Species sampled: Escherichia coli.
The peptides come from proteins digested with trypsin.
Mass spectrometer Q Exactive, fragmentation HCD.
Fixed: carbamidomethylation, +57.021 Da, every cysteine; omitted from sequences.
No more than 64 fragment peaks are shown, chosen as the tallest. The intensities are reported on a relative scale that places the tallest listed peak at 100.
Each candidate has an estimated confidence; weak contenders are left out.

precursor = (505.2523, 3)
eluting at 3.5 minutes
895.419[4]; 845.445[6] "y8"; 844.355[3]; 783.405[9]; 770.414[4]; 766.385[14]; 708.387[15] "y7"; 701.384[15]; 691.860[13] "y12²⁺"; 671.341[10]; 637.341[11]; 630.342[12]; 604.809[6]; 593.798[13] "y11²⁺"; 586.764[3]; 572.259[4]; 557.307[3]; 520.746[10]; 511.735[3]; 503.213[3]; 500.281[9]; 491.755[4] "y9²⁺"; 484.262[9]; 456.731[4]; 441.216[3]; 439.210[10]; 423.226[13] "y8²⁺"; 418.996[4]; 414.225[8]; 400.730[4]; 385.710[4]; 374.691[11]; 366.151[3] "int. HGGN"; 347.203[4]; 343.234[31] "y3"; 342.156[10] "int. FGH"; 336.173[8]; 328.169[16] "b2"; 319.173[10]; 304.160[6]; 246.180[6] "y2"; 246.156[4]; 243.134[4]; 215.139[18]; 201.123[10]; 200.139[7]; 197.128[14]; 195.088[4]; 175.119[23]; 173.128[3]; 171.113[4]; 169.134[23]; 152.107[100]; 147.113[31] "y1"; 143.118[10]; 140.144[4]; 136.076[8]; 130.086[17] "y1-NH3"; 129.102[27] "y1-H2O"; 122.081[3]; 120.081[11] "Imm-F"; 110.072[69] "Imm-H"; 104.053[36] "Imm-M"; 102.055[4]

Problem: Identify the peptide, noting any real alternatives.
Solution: MK(+68.03)FGHHGGNHPVK - 0.99

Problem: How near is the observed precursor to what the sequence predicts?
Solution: -3.8 ppm, based on a calculated m/z of 505.2542.

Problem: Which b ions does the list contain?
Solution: b2.